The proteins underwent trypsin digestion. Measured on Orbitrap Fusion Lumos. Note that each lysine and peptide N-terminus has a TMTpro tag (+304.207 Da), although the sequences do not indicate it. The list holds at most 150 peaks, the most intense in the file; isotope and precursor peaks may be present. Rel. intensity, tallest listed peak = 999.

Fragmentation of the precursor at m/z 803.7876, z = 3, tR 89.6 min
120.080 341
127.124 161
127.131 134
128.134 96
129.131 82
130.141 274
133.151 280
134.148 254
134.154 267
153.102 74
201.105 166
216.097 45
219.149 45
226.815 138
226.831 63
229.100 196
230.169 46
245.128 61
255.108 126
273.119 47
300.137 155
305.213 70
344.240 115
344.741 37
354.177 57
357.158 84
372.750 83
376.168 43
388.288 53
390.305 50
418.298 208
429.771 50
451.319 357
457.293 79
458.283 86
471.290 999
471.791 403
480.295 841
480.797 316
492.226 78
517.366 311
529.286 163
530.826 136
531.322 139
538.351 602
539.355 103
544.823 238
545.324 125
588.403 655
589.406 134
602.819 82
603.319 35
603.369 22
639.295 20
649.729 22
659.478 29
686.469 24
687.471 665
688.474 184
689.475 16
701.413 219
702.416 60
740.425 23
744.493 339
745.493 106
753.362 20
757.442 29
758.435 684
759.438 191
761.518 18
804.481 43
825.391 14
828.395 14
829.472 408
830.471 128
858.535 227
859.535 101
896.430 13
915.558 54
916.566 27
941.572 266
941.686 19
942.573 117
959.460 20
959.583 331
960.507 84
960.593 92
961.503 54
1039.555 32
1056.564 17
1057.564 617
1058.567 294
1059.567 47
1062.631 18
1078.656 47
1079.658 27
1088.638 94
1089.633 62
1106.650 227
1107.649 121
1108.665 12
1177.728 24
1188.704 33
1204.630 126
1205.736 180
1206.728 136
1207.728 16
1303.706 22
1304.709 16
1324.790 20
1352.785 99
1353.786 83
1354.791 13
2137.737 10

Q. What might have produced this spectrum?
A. LVAVGNTFVFPMAGYSK
Probability: 99%

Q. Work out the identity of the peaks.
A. immonium F = 120.080; reporter = 127.124; reporter = 127.131; reporter = 128.134; reporter = 129.131; reporter = 130.141; reporter = 133.151; reporter = 134.148; reporter = 134.154; int(PM-CO) = 201.105; int(NT) = 216.097; int(PM) = 229.100; int(FP) = 245.128; int(GNT-H2O) = 255.108; int(GNT) = 273.119; int(PMA) = 300.137; whole tag = 305.213; int(PMAG) = 357.158; int(FPM) = 376.168; a1 = 390.305; b1 = 418.298; y1 = 451.319; b2 = 517.366; y7 2+ = 529.286; y2 = 538.351; y2 M+1 = 539.355; b3 = 588.403; b3 M+1 = 589.406; y8 2+ = 602.819; y8 2+ M+1 = 603.319; a4 = 659.478; b4 = 687.471; b4 M+1 = 688.474; b4 M+2 = 689.475; y3 = 701.413; y3 M+1 = 702.416; y4-H2O = 740.425; b5 = 744.493; b5 M+1 = 745.493; y4 = 758.435; y4 M+1 = 759.438; y5 = 829.472; y5 M+1 = 830.471; b6 = 858.535; b6 M+1 = 859.535; b7-H2O = 941.572; b7-H2O M+1 = 942.573; b7 = 959.583; y6 = 960.507; b7 M+1 = 960.593; y6 M+1 = 961.503; y7-H2O = 1039.555; y7 = 1057.564; y7 M+1 = 1058.567; y7 M+2 = 1059.567; a8 = 1078.656; a8 M+1 = 1079.658; b8-H2O = 1088.638; b8-H2O M+1 = 1089.633; b8 = 1106.650; b8 M+1 = 1107.649; y8 = 1204.630; y9 = 1303.706; y9 M+1 = 1304.709; a10 = 1324.790; b10 = 1352.785; b10 M+1 = 1353.786; b10 M+2 = 1354.791